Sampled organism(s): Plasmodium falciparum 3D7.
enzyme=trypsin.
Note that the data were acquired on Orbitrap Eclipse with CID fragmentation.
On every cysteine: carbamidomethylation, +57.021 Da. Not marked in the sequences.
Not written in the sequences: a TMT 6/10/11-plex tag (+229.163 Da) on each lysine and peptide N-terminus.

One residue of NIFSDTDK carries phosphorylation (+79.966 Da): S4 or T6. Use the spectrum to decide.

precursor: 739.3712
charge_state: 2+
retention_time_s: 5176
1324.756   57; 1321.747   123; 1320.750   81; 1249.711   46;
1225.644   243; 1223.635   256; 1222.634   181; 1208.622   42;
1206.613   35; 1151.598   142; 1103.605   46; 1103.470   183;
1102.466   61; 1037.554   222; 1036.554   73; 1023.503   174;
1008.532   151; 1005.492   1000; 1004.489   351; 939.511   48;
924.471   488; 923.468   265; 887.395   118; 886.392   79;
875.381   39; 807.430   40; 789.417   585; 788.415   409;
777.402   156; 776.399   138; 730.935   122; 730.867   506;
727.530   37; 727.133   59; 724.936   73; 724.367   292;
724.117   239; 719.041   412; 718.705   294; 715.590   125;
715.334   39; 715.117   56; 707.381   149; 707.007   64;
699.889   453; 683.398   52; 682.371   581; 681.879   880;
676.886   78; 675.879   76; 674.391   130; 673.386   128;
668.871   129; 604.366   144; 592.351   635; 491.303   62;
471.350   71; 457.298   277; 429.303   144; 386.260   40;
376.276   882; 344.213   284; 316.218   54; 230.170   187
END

S4 is the modified position, so the peptide reads NIFS(+79.97)DTDK. Placement on S4 fits y3 at 592.351, y4 at 707.381 and b5 at 886.392; placement on T6 does not.

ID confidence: confident, 99%
Assignments: tag ion at 230.170 | a1 at 316.218 | b1 at 344.213 | y1 at 376.276 | a2 at 429.303 | b2 at 457.298 | y2 at 491.303 | y3 at 592.351 | b3 at 604.366 | b4-H3PO4 at 673.386 | y4 at 707.381 | y5-H3PO4 at 776.399 | b5-H3PO4 at 788.415 | b5 at 886.392 | y6-H3PO4 at 923.468 | b7-H3PO4 at 1004.489 | y7-H3PO4 at 1036.554 | b7 at 1102.466